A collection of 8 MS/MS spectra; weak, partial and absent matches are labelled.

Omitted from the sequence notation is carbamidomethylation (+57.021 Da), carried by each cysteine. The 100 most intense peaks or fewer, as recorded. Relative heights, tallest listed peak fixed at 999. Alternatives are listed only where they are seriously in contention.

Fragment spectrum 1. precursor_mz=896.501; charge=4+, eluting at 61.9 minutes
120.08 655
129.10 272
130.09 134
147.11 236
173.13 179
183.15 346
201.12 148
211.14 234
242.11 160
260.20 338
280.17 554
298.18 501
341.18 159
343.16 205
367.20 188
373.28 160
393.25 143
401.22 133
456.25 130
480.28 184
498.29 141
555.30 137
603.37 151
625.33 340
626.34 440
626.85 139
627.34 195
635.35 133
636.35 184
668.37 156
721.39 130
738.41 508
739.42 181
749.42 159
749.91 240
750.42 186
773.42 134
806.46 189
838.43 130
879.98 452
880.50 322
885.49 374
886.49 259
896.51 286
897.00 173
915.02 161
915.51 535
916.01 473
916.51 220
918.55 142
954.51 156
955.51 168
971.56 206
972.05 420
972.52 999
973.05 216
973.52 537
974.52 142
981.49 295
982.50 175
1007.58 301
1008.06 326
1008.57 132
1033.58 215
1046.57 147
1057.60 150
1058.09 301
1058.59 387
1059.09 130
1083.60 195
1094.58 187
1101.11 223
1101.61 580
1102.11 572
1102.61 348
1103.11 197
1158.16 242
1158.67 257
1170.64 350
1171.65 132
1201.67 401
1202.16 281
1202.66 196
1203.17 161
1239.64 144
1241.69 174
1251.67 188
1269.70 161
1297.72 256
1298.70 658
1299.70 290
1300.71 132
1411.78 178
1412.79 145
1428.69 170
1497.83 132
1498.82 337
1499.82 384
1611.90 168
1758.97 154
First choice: APDKNVIFSPLSISTALAFLSLGAHNTTLTEILK
P(correct): 99%
Also possible: none
Mods: none
Elemental formula: C164H268N40O49
Monoisotopic mass: 3581.9709 Da
Intensity explained: 40%
Annotation: imm(F) 120.08, y1-H2O 129.10, y1-NH3 130.09, y1 147.11, y2 260.20, SPL-H2O internal 280.17, SPL internal 298.18, PDK internal 341.18, y3 373.28, PLSIS internal 498.29, y5 603.37, b6 625.33, b12-H2O++ 626.34, b12-H2O++ isotope 626.85, b12-H2O++ 2nd isotope 627.34, b12++ 635.35, b7-NH3 721.39, b7 738.41, b7 isotope 739.42, y14++ 749.42, y14++ isotope 749.91, y14++ 2nd isotope 750.42, b8 885.49, b8 isotope 886.49, y17++ 915.02, y8 918.55, b9-H2O 954.51, b9-H2O isotope 955.51, y18++ 971.56, b9 972.52, b9 isotope 973.52, b9 2nd isotope 974.52, y20++ 1057.60, y21++ 1101.11, a12 1241.69, b12-H2O 1251.67, b12 1269.70, y12 1297.72, y14 1497.83

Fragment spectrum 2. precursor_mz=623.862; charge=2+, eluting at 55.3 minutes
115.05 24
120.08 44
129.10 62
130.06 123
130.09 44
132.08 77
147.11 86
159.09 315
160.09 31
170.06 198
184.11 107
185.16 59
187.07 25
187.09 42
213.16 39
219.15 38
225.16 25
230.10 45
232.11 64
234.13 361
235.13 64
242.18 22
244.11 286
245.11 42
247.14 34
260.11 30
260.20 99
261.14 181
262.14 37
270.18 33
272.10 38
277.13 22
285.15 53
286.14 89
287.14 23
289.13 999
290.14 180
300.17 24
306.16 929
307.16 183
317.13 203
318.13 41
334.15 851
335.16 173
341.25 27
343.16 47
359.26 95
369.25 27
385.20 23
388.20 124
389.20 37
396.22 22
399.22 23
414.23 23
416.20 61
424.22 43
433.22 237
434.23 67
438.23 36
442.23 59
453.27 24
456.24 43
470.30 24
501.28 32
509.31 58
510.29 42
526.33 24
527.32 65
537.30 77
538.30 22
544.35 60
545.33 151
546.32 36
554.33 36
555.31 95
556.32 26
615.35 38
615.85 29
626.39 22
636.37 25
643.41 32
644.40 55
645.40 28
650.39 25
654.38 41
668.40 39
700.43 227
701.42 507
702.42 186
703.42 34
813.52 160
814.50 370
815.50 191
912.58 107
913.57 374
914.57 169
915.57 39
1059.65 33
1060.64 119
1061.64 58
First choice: WFVLGVGQ(deam)VIK
P(correct): 99%
Also possible: none
Mods: deamidation on Q8
Elemental formula: C62H95N13O14
Monoisotopic mass: 1245.7121 Da
Intensity explained: 55%
Annotation: imm(F) 120.08, y1-H2O 129.10, y1-NH3 130.09, y1 147.11, imm(W) 159.09, imm(W) isotope 160.09, VL-CO internal 185.16, GQ(deam) internal 187.07, VL internal 213.16, FV-CO internal 219.15, y2-H2O 242.18, FV internal 247.14, y2 260.20, VLG internal 270.18, VGQ(deam) internal 286.14, VGQ(deam) internal isotope 287.14, a2 306.16, a2 isotope 307.16, b2 334.15, b2 isotope 335.16, y3-H2O 341.25, GVGQ(deam) internal 343.16, y3 359.26, VLGV internal 369.25, GQ(deam)VI internal 399.22, b3 433.22, b3 isotope 434.23, y4-H2O 470.30, y5 545.33, p-NH3++ 615.35, p-NH3++ isotope 615.85, y6 644.40, y6 isotope 645.40, y7 701.42, y7 isotope 702.42, y7 2nd isotope 703.42, y8 814.50, y8 isotope 815.50, y9 913.57, y9 isotope 914.57, y9 2nd isotope 915.57, y10 1060.64, y10 isotope 1061.64

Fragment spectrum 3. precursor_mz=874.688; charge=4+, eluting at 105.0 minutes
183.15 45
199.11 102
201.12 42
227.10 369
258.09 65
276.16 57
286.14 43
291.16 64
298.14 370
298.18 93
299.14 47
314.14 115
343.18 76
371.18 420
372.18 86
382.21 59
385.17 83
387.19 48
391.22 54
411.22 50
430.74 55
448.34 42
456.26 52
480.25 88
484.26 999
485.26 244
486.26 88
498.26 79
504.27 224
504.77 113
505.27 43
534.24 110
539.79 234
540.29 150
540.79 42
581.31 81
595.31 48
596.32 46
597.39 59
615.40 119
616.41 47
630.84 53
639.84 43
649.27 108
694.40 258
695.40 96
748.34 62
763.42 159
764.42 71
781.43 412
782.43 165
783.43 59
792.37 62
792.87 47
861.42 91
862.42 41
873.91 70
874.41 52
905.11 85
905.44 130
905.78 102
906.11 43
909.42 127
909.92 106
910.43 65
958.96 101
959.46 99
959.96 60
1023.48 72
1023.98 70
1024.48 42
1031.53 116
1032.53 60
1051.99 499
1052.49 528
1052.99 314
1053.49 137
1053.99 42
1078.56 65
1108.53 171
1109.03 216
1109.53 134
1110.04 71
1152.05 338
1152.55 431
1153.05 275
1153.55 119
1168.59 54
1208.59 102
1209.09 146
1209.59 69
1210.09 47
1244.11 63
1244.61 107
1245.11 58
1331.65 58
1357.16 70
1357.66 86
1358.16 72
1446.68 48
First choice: (ac)-CGLLPISPEALSLGEVAYHDYHGILVDEEEK
P(correct): 90%
Also possible: none
Mods: acetylation on the N-terminus
Elemental formula: C156H239N37O52S
Monoisotopic mass: 3494.6916 Da
Intensity explained: 55%
Annotation: y2 276.16, GEV internal 286.14, PEA internal 298.14, PIS internal 298.18, PEA internal isotope 299.14, SPE internal 314.14, SPEA internal 385.17, y3-H2O 387.19, PEAL internal 411.22, PEALS internal 498.26, y4 534.24, PISPEA internal 595.31, y5 649.27, y6 748.34, y13++ 792.37, y13++ isotope 792.87, y7 861.42, y7 isotope 862.42, y24+++ 905.11, y24+++ isotope 905.44, y24+++ 2nd isotope 905.78, y24+++ 3rd isotope 906.11, y15++ 909.42, y15++ isotope 909.92, y15++ 2nd isotope 910.43, y16++ 958.96, y16++ isotope 959.46, y16++ 2nd isotope 959.96, y17++ 1023.48, y17++ isotope 1023.98, y17++ 2nd isotope 1024.48, y9 1031.53, y9 isotope 1032.53, y18++ 1051.99, y18++ isotope 1052.49, y18++ 2nd isotope 1052.99, y18++ 3rd isotope 1053.49, y19++ 1108.53, y19++ isotope 1109.03, y19++ 2nd isotope 1109.53, y19++ 3rd isotope 1110.04, y20++ 1152.05, y20++ isotope 1152.55, y20++ 2nd isotope 1153.05, y20++ 3rd isotope 1153.55, y10 1168.59, y21++ 1208.59, y21++ isotope 1209.09, y21++ 2nd isotope 1209.59, y21++ 3rd isotope 1210.09, y22++ 1244.11, y22++ isotope 1244.61, y22++ 2nd isotope 1245.11, y11 1331.65, y24++ 1357.16, y24++ isotope 1357.66, y24++ 2nd isotope 1358.16, y12 1446.68

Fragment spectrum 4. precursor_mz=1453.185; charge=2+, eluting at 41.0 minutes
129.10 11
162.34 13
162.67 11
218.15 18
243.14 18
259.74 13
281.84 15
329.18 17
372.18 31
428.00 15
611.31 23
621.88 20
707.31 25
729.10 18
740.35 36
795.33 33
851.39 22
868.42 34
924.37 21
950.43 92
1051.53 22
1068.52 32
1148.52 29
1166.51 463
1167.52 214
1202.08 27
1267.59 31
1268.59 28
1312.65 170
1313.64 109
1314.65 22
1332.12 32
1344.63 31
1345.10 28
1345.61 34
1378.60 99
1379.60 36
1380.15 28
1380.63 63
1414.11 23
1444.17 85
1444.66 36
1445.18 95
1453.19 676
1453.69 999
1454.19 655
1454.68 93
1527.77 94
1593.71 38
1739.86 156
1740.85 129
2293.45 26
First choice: LEEMGFKDTDPDSKPFSLQETYEAK
P(correct): 99%
Also possible: none
Mods: none
Elemental formula: C128H193N29O46S
Monoisotopic mass: 2904.3375 Da
Intensity explained: 87%
Annotation: y1-H2O 129.10, y2 218.15, b2 243.14, y3-H2O 329.18, b3 372.18, y5 611.31, b6 707.31, y6 740.35, y7-NH3 851.39, y7 868.42, b8 950.43, y9 1068.52, b10-H2O 1148.52, b10 1166.51, b10 isotope 1167.52, y21++ 1202.08, y22++ 1267.59, y11 1312.65, y23++ 1332.12, b23++ 1344.63, b12 1378.60, b12 isotope 1379.60, b24++ 1380.15, p-H2O++ 1444.17, p++ 1453.19, p++ isotope 1453.69, p++ 2nd isotope 1454.19, p++ 3rd isotope 1454.68, y13 1527.77, b14 1593.71, y15 1739.86, y15 isotope 1740.85

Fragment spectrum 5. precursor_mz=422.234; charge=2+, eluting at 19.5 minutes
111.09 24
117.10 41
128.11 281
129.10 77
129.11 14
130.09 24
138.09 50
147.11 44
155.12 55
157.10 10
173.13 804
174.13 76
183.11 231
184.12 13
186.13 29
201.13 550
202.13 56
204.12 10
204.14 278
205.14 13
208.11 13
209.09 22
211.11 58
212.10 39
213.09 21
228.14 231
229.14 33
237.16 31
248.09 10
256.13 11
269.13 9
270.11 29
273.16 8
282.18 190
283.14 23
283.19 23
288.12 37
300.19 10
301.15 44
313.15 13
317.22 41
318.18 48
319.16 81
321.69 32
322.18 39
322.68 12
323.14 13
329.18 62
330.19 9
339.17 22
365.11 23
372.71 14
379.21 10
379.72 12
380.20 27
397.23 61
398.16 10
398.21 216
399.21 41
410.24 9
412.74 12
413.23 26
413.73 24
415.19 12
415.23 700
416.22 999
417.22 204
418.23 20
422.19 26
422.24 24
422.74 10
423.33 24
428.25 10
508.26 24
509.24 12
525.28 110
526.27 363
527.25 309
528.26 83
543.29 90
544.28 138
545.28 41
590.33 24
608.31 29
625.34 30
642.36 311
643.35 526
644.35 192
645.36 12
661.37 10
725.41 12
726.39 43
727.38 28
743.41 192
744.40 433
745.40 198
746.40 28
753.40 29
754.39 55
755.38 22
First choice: VTVQ(deam)PNGK
P(correct): 55%
Also possible: VTVQPN(deam)GK (40%)
Annotation, assuming the first: y1-H2O 129.10, y1-NH3 130.09, y1 147.11, a2 173.13, a2 isotope 174.13, b2-H2O 183.11, b2-H2O isotope 184.12, y2-H2O 186.13, b2 201.13, b2 isotope 202.13, y2 204.14, y2 isotope 205.14, PN internal 212.10, PNG internal 269.13, b3-H2O 282.18, b3-H2O isotope 283.19, b3 300.19, y3-NH3 301.15, y3 318.18, y6++ 322.18, y6++ isotope 322.68, y7++ 372.71, y4-H2O 397.23, y4-NH3 398.21, y4-NH3 isotope 399.21, p-H2O++ 413.23, p-H2O++ isotope 413.73, y4 415.23, y5-NH3 527.25, y5-NH3 isotope 528.26, y5 544.28, y5 isotope 545.28, y6 643.35, y6 isotope 644.35, y6 2nd isotope 645.36, y7-H2O 726.39, y7-NH3 727.38, y7 744.40, y7 isotope 745.40, y7 2nd isotope 746.40

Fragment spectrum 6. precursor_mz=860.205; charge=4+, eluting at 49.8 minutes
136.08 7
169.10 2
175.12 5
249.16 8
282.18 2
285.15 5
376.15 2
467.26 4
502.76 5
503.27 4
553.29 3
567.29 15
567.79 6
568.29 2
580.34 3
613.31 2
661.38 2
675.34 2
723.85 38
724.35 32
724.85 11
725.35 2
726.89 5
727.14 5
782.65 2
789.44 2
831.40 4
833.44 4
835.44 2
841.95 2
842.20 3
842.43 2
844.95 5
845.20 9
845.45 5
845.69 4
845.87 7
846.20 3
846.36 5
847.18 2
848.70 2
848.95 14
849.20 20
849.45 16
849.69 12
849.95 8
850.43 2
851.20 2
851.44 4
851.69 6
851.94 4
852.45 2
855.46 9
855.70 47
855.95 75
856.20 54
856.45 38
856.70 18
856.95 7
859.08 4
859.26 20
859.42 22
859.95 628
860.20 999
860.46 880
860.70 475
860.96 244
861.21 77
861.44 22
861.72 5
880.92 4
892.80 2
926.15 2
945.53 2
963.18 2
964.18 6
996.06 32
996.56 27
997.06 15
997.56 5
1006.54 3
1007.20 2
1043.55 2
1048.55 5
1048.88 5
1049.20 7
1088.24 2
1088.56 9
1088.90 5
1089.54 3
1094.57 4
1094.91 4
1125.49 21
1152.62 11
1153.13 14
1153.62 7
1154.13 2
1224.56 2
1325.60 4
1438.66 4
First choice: YLQEARSREPTDTNVLRYIQLTQLKMNR with an M+1 precursor
P(correct): 90%
Also possible: none
Mods: none
Elemental formula: C148H246N46O46S
Monoisotopic mass: 3435.8045 Da
Intensity explained: 83%
Annotation: imm(Y) 136.08, y1 175.12, a2 249.16, b8++ 502.76, b8++ isotope 503.27, b9++ 567.29, b9++ isotope 567.79, b9++ 2nd isotope 568.29, y5 661.38, b12++ 723.85, b12++ isotope 724.35, b12++ 2nd isotope 724.85, b12++ 3rd isotope 725.35, y6 789.44, b14++ 831.40, p-H2O++++ 855.46, p-NH3++++ 855.70, p-NH3++++ isotope 855.95, p-NH3++++ 2nd isotope 856.20, p-NH3++++ 3rd isotope 856.45, p++++ 859.95, p++++ isotope 860.20, p++++ 2nd isotope 860.46, p++++ 3rd isotope 860.70, b15++ 880.92, y22+++ 892.80, b23+++ 926.15, y15++ 945.53, y16++ 996.06, y16++ isotope 996.56, y16++ 2nd isotope 997.06, y16++ 3rd isotope 997.56, b25+++ 1006.54, b27+++ 1088.24, b18-NH3++ 1088.56, y19++ 1152.62

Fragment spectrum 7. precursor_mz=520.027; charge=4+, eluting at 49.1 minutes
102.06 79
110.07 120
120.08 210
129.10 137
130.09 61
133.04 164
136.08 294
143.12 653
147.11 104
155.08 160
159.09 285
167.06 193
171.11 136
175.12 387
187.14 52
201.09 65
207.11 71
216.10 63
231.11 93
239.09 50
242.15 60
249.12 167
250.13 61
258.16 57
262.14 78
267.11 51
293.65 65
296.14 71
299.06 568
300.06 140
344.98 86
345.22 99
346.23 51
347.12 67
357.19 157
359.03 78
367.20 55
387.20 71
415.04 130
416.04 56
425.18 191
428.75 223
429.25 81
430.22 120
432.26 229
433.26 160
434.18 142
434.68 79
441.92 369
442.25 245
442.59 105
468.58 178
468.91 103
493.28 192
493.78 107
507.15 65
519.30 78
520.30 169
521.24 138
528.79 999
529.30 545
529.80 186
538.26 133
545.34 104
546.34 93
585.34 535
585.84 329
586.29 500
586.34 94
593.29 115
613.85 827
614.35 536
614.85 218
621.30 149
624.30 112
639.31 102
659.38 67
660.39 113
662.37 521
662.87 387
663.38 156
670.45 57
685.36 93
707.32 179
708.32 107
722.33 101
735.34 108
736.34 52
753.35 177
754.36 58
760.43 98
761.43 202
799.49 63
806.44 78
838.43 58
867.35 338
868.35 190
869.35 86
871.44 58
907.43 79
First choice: GTHELTNPGIAEVTIRPDR with an M+1 precursor
P(correct): 90%
Also possible: none
Mods: none
Elemental formula: C88H146N28O30
Monoisotopic mass: 2075.0760 Da
Intensity explained: 48%
Annotation: imm(E) 102.06, imm(H) 110.07, y1 175.12, GIA internal 242.15, b3 296.14, y3 387.20, b4 425.18, y7++ 428.75, y7++ isotope 429.25, y12+++ 441.92, y12+++ isotope 442.25, y12+++ 2nd isotope 442.59, y8++ 493.28, y8++ isotope 493.78, y9++ 528.79, y9++ isotope 529.30, y9++ 2nd isotope 529.80, b5 538.26, y10++ 585.34, y10++ isotope 585.84, y10++ 2nd isotope 586.34, y11++ 613.85, y11++ isotope 614.35, y11++ 2nd isotope 614.85, b6-H2O 621.30, b6 639.31, y12++ 662.37, y12++ isotope 662.87, y12++ 2nd isotope 663.38, b7-H2O 735.34, b7 753.35, b7 isotope 754.36, b9 907.43
Likely interfering peptide: EFTNLSGIR, charge 2, m/z 518.77; its peaks: y3 345.22, y4 432.26, y5 545.34, y6 659.38, y7 760.43

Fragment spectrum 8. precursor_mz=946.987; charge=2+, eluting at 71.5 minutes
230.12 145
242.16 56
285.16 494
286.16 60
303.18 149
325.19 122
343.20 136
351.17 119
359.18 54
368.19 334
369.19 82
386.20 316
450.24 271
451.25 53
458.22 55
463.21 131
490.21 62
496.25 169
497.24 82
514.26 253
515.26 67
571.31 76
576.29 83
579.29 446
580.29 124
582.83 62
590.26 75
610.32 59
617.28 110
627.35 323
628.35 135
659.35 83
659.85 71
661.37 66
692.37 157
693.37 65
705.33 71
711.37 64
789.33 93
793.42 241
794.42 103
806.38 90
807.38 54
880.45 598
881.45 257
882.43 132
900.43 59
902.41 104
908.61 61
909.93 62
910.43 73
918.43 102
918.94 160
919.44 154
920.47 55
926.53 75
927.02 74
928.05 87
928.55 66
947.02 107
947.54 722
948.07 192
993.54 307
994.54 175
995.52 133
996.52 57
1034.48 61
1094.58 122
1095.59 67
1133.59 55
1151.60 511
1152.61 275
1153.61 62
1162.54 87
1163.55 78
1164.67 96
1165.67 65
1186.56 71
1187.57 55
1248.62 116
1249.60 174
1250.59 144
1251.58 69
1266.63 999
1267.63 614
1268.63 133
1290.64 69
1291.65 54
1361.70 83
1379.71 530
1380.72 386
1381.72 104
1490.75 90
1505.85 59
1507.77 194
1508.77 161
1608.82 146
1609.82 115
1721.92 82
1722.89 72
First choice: (carb)-QLTQIDGTLSTIEFQR
P(correct): 99%
Also possible: none
Mods: carbamylation on the N-terminus
Elemental formula: C81H133N23O29
Monoisotopic mass: 1891.9640 Da
Intensity explained: 62%
Annotation: b3-H2O 368.19, b3 386.20, y3 450.24, y3 isotope 451.25, TQID internal 458.22, b4-H2O 496.25, b4 514.26, y4 579.29, y4 isotope 580.29, b5-NH3 610.32, b5 627.35, b5 isotope 628.35, y5 692.37, y5 isotope 693.37, y6 793.42, y6 isotope 794.42, y7 880.45, y7 isotope 881.45, b8-H2O 882.43, b8 900.43, y8 993.54, y8 isotope 994.54, b9-H2O 995.52, y9 1094.58, y9 isotope 1095.59, y10-H2O 1133.59, y10 1151.60, y10 isotope 1152.61, y10 2nd isotope 1153.61, y11-H2O 1248.62, y11-NH3 1249.60, y11 1266.63, y11 isotope 1267.63, y11 2nd isotope 1268.63, y12-H2O 1361.70, y12 1379.71, y12 isotope 1380.72, y12 2nd isotope 1381.72, y13-NH3 1490.75, y13 1507.77, y13 isotope 1508.77, y14 1608.82, y14 isotope 1609.82

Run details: The biological source of the sample is Homo sapiens. Protease for the digest: trypsin. Ions fragmented via HCD.